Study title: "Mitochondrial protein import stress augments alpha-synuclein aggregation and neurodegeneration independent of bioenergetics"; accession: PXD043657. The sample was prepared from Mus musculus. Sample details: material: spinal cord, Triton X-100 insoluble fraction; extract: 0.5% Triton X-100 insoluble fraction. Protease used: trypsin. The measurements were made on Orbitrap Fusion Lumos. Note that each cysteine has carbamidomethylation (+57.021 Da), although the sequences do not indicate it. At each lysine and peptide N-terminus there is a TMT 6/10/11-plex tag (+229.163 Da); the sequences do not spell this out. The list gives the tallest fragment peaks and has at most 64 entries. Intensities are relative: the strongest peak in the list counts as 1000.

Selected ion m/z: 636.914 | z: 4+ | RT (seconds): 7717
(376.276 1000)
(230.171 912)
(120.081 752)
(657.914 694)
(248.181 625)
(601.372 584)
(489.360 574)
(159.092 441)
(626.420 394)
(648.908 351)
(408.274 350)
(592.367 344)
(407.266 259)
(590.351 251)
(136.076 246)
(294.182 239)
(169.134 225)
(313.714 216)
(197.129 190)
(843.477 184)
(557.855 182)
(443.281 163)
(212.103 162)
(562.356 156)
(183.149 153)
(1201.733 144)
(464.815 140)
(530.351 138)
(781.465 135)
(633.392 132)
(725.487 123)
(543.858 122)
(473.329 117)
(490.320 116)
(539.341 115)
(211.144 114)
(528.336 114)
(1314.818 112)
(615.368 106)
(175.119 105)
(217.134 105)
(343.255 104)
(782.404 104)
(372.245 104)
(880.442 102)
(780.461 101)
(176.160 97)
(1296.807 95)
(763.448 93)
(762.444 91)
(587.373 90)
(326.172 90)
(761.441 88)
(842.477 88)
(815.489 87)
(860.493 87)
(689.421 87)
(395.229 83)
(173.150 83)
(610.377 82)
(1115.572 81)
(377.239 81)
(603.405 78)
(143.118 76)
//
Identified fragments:
| m/z | ion |
|---|---|
| 376.276 | y1 |
| 230.171 | intact tag |
| 657.914 | b7++ |
| 601.372 | b6++ |
| 489.360 | y2 |
| 159.092 | imm. W |
| 626.420 | y3 |
| 648.908 | b7-H2O++ |
| 408.274 | b3++ |
| 592.367 | b6-H2O++ |
| 407.266 | int(LPPV) |
| 294.182 | int(PPV) |
| 169.134 | int(PV-CO) |
| 313.714 | y3++ |
| 197.129 | int(PV) |
| 557.855 | b5++ |
| 183.149 | int(LP-CO) |
| 1201.733 | b6 |
| 464.815 | b4++ |
| 725.487 | y4 |
| 211.144 | int(LP) |
| 1314.818 | b7 |
| 1296.807 | b7-H2O |
| 395.229 | int(SLPP) |
Peptide call: KLDLWSLPPVLVVHLK
Probability: 99%
Other possibilities: none in contention
Mods: only the fixed ones | Chemical formula: C115[13C]12H209N24[15N]3O26 | Monoisotopic mass: 2543.6176 Da | Matched intensity: 58% | Bonds covered: 9 of 15 | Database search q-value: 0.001 | Protein's organism: Mus musculus | Order not fixed by the main ion series: K1-D3, P8-V12